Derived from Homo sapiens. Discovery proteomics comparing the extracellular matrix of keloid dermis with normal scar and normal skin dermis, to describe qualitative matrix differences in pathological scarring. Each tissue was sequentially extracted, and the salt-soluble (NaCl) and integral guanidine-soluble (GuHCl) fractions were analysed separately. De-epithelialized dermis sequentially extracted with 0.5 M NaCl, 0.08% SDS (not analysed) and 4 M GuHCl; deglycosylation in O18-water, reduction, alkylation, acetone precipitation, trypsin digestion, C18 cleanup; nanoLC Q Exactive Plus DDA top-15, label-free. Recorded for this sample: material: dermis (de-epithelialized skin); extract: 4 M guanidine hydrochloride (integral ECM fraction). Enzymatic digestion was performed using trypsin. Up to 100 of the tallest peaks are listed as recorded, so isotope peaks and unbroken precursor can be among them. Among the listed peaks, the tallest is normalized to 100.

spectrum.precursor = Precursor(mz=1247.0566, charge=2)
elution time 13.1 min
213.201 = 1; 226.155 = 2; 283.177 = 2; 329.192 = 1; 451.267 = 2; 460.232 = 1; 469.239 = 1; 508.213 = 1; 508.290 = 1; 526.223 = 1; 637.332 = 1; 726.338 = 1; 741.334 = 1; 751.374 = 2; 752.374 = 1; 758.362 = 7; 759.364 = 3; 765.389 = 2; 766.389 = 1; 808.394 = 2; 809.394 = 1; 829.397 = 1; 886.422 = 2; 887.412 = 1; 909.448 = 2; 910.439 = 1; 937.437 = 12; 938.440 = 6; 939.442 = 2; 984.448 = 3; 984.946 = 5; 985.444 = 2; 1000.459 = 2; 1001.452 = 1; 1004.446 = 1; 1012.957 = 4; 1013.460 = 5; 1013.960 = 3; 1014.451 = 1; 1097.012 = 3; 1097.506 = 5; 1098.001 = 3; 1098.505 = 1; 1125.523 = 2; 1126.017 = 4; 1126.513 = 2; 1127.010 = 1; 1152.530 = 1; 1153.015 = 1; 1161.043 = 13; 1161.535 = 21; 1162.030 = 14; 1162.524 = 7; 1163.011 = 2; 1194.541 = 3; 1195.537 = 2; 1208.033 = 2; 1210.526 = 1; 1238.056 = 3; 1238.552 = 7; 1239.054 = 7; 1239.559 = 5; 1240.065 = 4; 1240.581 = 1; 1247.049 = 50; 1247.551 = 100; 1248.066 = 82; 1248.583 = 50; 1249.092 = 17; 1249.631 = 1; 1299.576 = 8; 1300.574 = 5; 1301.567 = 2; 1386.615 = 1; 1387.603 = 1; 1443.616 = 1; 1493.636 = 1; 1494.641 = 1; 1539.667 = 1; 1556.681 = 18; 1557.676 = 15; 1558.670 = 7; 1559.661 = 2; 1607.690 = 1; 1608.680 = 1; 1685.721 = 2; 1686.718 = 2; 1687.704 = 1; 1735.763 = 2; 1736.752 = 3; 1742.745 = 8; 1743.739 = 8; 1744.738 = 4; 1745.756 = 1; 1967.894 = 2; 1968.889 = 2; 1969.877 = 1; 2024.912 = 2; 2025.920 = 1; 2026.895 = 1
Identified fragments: 329.192 -> y3 +GPR | 460.232 -> y4 +M | 758.362 -> y7 +P[Oxidation]GQ | 829.397 -> y8 +A | 886.422 -> y9 +G | 1000.459 -> y10 +N | 1299.576 -> y13 +P[Oxidation]GE | 1386.615 -> y14 +S | 1443.616 -> y15 +G | 1556.681 -> y16 +P[Oxidation] | 1685.721 -> y17 +E | 1742.745 -> y18 +G | 1967.894 -> y20 +PK | 984.448 -> y20 2+ | 2024.912 -> y21 +G | 1012.957 -> y21 2+ | 1097.012 -> y23 2+ +PA | 1125.523 -> y24 2+ +G | 1161.043 -> y25 2+ +A | 526.223 -> b7 | 751.374 -> b9 +PK | 808.394 -> b10 +G | 937.437 -> b11 +E | 1194.541 -> b14 +P[Oxidation]GS | 1493.636 -> b17 +P[Oxidation]GE | 1607.690 -> b18 +N | 1735.763 -> b20 +GA | 741.334 -> y7-NH3 | 1539.667 -> y16-NH3 | 1004.446 -> y21-NH3 2+ | 1152.530 -> y25-NH3 2+ | 508.213 -> b7-H2O | 909.448 -> a11 | 1238.056 -> precursor-H2O 2+ | 1238.552 -> precursor-NH3 2+ | 226.155 -> internal PK | 283.177 -> internal GPK | 451.267 -> internal PAGPK | 508.290 -> internal PAGPKG | 752.374 -> b9 M+1 | 759.364 -> y7 M+1 | 809.394 -> b10 M+1 | 938.440 -> b11 M+1 | 939.442 -> b11 M+2 | 984.946 -> y20 2+ M+1 | 985.444 -> y20 2+ M+2 | 1013.460 -> y21 2+ M+1 | 1013.960 -> y21 2+ M+2 | 1097.506 -> y23 2+ M+1 | 1098.001 -> y23 2+ M+2 | 1098.505 -> y23 2+ M+3 | 1126.017 -> y24 2+ M+1 | 1126.513 -> y24 2+ M+2 | 1127.010 -> y24 2+ M+3 | 1161.535 -> y25 2+ M+1 | 1162.030 -> y25 2+ M+2 | 1162.524 -> y25 2+ M+3 | 1195.537 -> b14 M+1 | 1239.054 -> precursor-NH3 2+ M+1 | 1239.559 -> precursor-NH3 2+ M+2 | 1240.065 -> precursor-NH3 2+ M+3 | 1300.574 -> y13 M+1 | 1301.567 -> y13 M+2 | 1494.641 -> b17 M+1 | 1557.676 -> y16 M+1 | 1558.670 -> y16 M+2 | 1559.661 -> y16 M+3 | 1608.680 -> b18 M+1 | 1686.718 -> y17 M+1 | 1736.752 -> b20 M+1 | 1743.739 -> y18 M+1 | 1744.738 -> y18 M+2 | 1968.889 -> y20 M+1 | 1969.877 -> y20 M+2 | 2025.920 -> y21 M+1
Putative peptide: GDAGPAGPKGEP[Oxidation]GSP[Oxidation]GENGAP[Oxidation]GQMGPR (leaning, 75%)
Precursor neutral mass: 2492.099 Da